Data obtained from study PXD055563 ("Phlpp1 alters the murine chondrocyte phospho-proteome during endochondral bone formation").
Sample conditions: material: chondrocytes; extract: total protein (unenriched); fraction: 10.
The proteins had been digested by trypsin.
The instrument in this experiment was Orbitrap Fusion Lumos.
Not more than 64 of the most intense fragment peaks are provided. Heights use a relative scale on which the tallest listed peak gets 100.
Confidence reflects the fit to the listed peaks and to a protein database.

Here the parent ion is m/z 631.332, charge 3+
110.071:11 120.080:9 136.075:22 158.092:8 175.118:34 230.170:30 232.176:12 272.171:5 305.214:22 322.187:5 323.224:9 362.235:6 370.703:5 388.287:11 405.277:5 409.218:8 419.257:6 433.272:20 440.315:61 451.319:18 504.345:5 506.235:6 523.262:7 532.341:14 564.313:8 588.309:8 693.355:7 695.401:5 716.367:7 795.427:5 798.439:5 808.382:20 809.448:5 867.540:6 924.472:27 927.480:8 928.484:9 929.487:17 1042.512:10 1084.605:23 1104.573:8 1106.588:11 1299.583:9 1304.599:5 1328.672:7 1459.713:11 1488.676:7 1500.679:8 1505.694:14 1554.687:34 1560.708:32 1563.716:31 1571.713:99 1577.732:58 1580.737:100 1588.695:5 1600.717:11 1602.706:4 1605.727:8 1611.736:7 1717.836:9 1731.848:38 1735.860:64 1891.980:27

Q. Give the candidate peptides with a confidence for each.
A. [TMTpro]-QMEDEK[TMTpro]NSFR [very high]

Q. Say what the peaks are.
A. 120.080 imm F, 158.092 y1-NH3, 175.118 y1, 305.214 tag ion, 322.187 y2, 405.277 a1, 409.218 y3, 433.272 b1, 506.235 y4-NH3, 523.262 y4, 564.313 b2, 693.355 b3, 808.382 b4, 1084.605 y6, 1328.672 y8, 1459.713 y9, 1891.980 prec

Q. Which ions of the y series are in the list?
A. y1, y2, y3, y4, y6, y8 and y9.

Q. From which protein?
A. Myosin-9 (Myh9, Q8VDD5), residues 1333 to 1342.

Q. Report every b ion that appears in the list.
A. b1, b2, b3 and b4.

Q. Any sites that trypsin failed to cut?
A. It contains 1, located after K6.